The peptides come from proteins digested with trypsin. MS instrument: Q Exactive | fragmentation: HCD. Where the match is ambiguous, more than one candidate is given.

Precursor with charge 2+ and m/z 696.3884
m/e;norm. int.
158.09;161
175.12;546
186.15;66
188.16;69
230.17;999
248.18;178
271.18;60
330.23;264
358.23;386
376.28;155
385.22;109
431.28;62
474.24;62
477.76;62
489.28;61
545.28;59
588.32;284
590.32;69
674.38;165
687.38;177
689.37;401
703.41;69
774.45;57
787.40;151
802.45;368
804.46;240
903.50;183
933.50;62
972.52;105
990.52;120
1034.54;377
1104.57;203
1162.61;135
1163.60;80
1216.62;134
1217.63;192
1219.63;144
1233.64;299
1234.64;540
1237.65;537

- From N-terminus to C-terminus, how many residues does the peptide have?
  10 residues long.

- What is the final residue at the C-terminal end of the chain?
  Arginine, i.e. R.

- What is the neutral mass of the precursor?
  The neutral mass is 1390.762 Da, from (m/z − 1.00728) × 2.

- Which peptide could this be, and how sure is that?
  {"[+229.1629]-QTETLTSNLR": "near certain, 99%"}

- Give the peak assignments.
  {"y1-NH3": 158.09, "y1": 175.12, "cleaved tag": 230.17, "y2-NH3": 271.18, "a1": 330.23, "b1": 358.23, "y3-NH3": 385.22, "a2": 431.28, "y4": 489.28, "b3": 588.32, "y5": 590.32, "parent-H2O 2+": 687.38, "b4": 689.37, "y6": 703.41, "a5": 774.45, "b5": 802.45, "y7": 804.46, "b6": 903.50, "y8": 933.50, "b7-H2O": 972.52, "b7": 990.52, "y9": 1034.54, "b8": 1104.57}

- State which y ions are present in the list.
  y1, y4, y5, y6, y7, y8 and y9.

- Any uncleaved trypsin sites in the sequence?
  There are none.

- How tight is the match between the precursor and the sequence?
  The error is +0.3 ppm, given a calculated m/z of 696.3882.